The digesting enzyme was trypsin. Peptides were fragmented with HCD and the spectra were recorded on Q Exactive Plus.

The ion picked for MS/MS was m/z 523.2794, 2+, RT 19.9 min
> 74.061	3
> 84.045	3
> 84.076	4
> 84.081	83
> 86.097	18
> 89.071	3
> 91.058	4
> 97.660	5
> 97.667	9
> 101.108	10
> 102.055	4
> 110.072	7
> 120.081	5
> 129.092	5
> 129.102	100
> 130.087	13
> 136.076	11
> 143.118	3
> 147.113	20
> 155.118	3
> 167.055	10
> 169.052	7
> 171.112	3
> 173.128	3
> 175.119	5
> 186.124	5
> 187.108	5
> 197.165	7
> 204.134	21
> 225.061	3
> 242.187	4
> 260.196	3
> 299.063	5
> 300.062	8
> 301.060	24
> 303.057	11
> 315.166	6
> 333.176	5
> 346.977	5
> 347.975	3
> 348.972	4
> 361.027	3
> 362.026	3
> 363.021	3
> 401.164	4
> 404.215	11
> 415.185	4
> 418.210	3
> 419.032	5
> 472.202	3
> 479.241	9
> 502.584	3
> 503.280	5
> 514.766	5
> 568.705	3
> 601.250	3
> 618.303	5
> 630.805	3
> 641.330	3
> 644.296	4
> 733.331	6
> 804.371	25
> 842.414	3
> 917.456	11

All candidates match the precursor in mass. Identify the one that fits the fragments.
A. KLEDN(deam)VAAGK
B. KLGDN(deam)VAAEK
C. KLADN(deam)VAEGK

Answer: C (KLADN(deam)VAEGK).

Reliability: 99%
Interpreted peaks: y1-H2O 129.102 | Imm-K-NH3 84.081 | y8 804.371 | y2 204.134 | y1 147.113 | Imm-L/I 86.097 | y1-NH3 130.087 | y9 917.456 | y4 404.215 | a1 101.108 | y3-H2O 315.166 | y7 733.331 | parent-NH3++ 514.766 | y2-H2O 186.124 | y6 618.303 | y3 333.176 | y2-NH3 187.108 | y5 503.280 | Imm-E 102.055 | internal ADN(deam)V 401.164 | b2 242.187 | b8 842.414 | Imm-E-H2O 84.045